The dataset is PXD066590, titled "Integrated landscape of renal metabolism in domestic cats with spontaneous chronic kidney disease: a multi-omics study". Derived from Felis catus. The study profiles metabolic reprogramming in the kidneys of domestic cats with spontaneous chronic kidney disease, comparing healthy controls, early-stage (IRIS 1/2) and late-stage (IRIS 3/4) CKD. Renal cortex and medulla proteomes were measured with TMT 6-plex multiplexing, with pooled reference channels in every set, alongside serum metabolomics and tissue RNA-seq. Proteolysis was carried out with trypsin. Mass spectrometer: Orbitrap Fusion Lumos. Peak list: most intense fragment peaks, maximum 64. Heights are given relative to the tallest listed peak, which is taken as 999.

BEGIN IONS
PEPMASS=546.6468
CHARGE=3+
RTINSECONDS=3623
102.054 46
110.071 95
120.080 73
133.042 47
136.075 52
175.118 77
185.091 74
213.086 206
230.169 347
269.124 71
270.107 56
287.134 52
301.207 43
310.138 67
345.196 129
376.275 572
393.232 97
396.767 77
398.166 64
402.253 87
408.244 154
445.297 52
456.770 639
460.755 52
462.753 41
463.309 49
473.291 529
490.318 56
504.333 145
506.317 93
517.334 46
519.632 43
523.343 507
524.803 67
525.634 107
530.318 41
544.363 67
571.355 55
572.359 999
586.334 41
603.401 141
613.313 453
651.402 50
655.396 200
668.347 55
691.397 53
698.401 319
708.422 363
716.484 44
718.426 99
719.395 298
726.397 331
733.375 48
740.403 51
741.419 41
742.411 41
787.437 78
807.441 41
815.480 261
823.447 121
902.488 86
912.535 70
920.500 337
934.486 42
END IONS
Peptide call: (tmt)-DPNGLPPDVQK(tmt), 0.99
Chemical formula: C67[13C]8H122N16[15N]2O22 | Theoretical neutral mass: 1636.9190 Da | Share of listed intensity explained: 45% | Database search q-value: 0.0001 | Order taken from the database: P2-G4
Explained peaks: 230.169 whole tag | 269.124 int. PNG | 310.138 int. PPD | 345.196 b1 | 376.275 y1 | 408.244 y5^2+ | 456.770 y6^2+ | 504.333 y2 | 603.401 y3 | 613.313 b4 | 698.401 a5 | 718.426 y4 | 726.397 b5 | 815.480 y5 | 823.447 b6 | 902.488 b7-H2O | 912.535 y6 | 920.500 b7
Likely also present: (tmt)-ATAVM(ox)PDGQFK(tmt), charge 3, m/z 546.97; its peaks: 402.253 b2 | 473.291 b3 | 523.343 y2 | 572.359 b4 | 651.402 y3 | 708.422 y4 | 719.395 b5